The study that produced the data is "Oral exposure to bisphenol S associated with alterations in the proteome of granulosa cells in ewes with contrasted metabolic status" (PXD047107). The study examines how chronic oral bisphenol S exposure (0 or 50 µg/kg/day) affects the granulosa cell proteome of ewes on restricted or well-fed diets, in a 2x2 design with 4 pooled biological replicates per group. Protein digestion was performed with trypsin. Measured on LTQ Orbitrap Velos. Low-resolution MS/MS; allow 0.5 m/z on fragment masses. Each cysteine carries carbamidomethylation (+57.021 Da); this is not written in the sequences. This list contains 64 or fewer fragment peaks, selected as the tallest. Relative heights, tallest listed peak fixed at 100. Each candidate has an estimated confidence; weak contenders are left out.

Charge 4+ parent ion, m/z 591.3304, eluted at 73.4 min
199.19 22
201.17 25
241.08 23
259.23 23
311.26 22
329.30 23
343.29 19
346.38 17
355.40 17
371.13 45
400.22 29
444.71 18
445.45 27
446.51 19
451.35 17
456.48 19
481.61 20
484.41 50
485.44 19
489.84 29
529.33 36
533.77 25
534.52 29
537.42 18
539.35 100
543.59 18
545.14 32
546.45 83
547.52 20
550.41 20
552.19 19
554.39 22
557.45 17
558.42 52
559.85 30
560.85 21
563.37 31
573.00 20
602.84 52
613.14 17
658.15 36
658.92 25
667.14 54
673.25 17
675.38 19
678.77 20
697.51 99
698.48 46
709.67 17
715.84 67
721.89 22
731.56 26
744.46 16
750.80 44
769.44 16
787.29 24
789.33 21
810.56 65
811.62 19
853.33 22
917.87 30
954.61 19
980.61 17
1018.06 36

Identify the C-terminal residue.
Lysine, K.

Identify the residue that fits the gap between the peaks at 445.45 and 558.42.
That is a gap of 112.97, so it matches leucine or isoleucine (L/I) (residue mass 113.08).

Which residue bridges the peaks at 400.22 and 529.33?
The gap amounts to 129.11; the matching residue is glutamate (E) at residue mass 129.04.

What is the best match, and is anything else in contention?
#1 ISQAEEEDQQLLGHLLLVAKK [0.99]

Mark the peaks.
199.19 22 ?
201.17 25 b2
241.08 23 ?
259.23 23 ?
311.26 22 b3-H2O
329.30 23 b3
343.29 19 ?
346.38 17 y3
355.40 17 ?
371.13 45 ?
400.22 29 b4
444.71 18 ?
445.45 27 y4
446.51 19 ?
451.35 17 ?
456.48 19 ?
481.61 20 ?
484.41 50 ?
485.44 19 ?
489.84 29 ?
529.33 36 b5
533.77 25 ?
534.52 29 ?
537.42 18 ?
539.35 100 ?
543.59 18 ?
545.14 32 ?
546.45 83 y10 2+
547.52 20 ?
550.41 20 ?
552.19 19 ?
554.39 22 ?
557.45 17 ?
558.42 52 y5
559.85 30 ?
560.85 21 ?
563.37 31 ?
573.00 20 ?
602.84 52 y11 2+
613.14 17 ?
658.15 36 b6
658.92 25 ?
667.14 54 y12 2+
673.25 17 ?
675.38 19 ?
678.77 20 ?
697.51 99 ?
698.48 46 ?
709.67 17 ?
715.84 67 ?
721.89 22 ?
731.56 26 ?
744.46 16 ?
750.80 44 y20 3+
769.44 16 b7-H2O
787.29 24 b7
789.33 21 ?
810.56 65 ?
811.62 19 ?
853.33 22 y15 2+
917.87 30 y16 2+
954.61 19 ?
980.61 17 ?
1018.06 36 y18 2+

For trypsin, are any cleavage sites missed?
Count: 1. Location: after K20.

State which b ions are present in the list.
b2, b3, b4, b5, b6 and b7.

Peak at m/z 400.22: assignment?
The identity of the m/z 400.22 peak is b4: the first 4 residues (ISQA), charge 1+.